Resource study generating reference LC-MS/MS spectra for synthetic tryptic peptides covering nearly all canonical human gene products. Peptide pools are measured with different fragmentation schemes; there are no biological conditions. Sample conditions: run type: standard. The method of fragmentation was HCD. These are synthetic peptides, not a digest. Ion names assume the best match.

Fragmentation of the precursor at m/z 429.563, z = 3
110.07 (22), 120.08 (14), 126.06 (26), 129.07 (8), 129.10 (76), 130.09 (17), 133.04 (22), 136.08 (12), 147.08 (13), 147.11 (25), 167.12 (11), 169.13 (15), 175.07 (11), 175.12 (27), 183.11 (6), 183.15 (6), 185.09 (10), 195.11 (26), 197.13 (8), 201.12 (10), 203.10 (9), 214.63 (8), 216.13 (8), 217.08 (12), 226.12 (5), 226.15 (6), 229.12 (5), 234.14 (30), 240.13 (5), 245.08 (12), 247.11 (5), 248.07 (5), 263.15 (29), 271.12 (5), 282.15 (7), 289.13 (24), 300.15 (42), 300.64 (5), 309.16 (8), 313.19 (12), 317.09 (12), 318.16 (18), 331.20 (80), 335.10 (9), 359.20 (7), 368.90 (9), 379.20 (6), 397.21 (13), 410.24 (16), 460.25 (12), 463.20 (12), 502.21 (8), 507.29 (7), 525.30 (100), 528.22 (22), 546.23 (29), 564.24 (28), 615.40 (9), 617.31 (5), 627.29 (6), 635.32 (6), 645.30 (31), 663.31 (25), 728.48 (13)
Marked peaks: 147.11 -> y1; 234.14 -> y2; 331.20 -> y3; 214.63 -> y4++; 525.30 -> y5; 263.15 -> y5++; 175.07 -> b2; 335.10 -> b3; 463.20 -> b4; 564.24 -> b5; 663.31 -> b6; 129.10 -> y1-H2O; 130.09 -> y1-NH3; 216.13 -> y2-H2O; 313.19 -> y3-H2O; 410.24 -> y4-H2O; 507.29 -> y5-H2O; 317.09 -> b3-H2O; 546.23 -> b5-H2O; 645.30 -> b6-H2O; 147.08 -> a2; 635.32 -> a6; 167.12 -> int PP-CO; 169.13 -> int VP-CO; 183.11 -> int TV-H2O; 185.09 -> int PS; 195.11 -> int PP; 197.13 -> int VP; 201.12 -> int TV; 248.07 -> int SC[+57.0215]; 282.15 -> int PPS; 289.13 -> int C[+57.0215]K; 379.20 -> int PPPS; 133.04 -> immonium C(cam)
Interpretation: SSC[+57.0215]KTVVPPPSK
Estimated probability: 99%
Modified residues: carbamidomethylation on C3
Calculated mass: 1285.6700 Da
Matched intensity: 67%
Backbone bonds with an ion: 10 of 11
Stretches of unproven order: none